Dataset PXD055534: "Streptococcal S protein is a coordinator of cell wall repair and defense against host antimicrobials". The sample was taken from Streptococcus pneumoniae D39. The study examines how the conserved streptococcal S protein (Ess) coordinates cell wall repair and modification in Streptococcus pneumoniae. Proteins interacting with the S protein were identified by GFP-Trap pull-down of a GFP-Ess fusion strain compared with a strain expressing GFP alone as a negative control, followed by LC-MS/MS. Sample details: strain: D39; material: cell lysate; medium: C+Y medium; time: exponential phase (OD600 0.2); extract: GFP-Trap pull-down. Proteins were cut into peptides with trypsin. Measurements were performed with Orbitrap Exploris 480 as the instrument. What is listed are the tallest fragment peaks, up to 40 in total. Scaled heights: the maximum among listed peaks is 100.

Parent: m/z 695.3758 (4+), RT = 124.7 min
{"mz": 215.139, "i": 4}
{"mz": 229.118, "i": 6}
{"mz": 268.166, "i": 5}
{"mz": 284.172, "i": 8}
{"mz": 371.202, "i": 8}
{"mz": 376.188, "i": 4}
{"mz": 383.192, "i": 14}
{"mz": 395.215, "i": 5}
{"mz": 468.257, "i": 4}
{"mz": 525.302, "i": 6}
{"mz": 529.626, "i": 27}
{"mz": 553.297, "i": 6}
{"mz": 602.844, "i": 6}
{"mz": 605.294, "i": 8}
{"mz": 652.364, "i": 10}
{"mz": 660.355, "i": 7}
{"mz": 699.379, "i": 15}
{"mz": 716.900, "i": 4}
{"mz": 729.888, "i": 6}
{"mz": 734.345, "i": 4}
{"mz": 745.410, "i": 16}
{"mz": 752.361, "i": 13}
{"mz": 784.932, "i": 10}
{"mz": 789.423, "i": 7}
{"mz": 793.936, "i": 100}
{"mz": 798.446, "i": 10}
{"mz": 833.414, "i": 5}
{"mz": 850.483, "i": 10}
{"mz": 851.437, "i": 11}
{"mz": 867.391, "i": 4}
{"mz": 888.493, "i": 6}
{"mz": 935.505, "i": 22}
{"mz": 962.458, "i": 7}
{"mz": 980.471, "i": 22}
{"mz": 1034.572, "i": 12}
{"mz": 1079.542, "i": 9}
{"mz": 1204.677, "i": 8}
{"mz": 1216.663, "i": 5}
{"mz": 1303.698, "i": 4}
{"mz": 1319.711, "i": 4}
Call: LTDFGAFVEVLPGIDGLVHVSQISHK
Match probability: 99%
PTMs: none | Chemical formula: C128H200N32O37 | Theoretical neutral mass: 2777.4752 Da | Error: -0.4 ppm | Intensity explained: 88% | Backbone bonds with an ion: 17 of 25 | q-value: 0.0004 | Source protein: Small ribosomal subunit protein bS1 (rpsA, Q8CWR9) | Residues: 289-314 | Precursor neutral mass: 2777.474 Da | Residues whose order the peaks leave open: L1-T2, D3-A6, G16-L17, S21-I23, H25-K26
Peaks accounted for:
y2	284.172
y3	371.202
y6	699.379
y7	798.446
y8	935.505
y8++	468.257
y9	1034.572
y11	1204.677
y11++	602.844
y12	1319.711
y12++	660.355
y13++	716.900
y14++	745.410
y15++	793.936
y15+++	529.626
y16++	850.483
b2	215.139
b6	605.294
b7	752.361
b8	851.437
b9	980.471
b10	1079.542
y15-H2O++	784.932
b7-H2O	734.345
b8-H2O	833.414
b9-H2O	962.458
int(VE)	229.118
int(LPG)	268.166
int(FVE)	376.188
int(PGID)	383.192
int(PGIDGL)	553.297